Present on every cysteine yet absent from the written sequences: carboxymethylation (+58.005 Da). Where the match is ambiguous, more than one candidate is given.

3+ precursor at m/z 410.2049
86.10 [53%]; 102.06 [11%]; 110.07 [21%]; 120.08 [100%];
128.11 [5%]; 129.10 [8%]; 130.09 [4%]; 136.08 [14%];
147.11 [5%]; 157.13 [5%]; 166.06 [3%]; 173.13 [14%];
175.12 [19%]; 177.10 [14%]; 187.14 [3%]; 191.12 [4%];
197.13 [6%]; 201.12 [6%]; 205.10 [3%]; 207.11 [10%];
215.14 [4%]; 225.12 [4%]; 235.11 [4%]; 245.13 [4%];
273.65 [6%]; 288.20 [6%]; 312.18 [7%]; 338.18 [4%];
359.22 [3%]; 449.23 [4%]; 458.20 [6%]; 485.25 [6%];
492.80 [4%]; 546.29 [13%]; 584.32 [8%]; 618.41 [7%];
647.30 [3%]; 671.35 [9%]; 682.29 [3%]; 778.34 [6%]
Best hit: LSIHMDDELR [confident]
Elemental formula: C51H85N15O18S; Calculated mass: 1227.5918 Da; Error: +0.9 ppm; Observed mass: 1227.593 Da; Residues the ladder does not order: L1-S2, D6-E8
Peak labels: imm. L/I at 86.10 | imm. H at 110.07 | y1 at 175.12 | a2 at 173.13 | imm. E at 102.06 | y6 at 778.34 | b2 at 201.12 | y2 at 288.20 | y7^2 at 458.20 | int(SIH) at 338.18 | y5 at 647.30

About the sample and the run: The study covers Callithrix jacchus and Mus musculus. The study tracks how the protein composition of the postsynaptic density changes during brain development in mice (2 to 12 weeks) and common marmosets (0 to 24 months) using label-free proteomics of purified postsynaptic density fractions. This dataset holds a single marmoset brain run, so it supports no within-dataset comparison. Experimental condition: health: normal; time: adult; extract: postsynaptic density fraction. The peptides come from proteins digested with trypsin. Instrument: Q Exactive HF-X, HCD.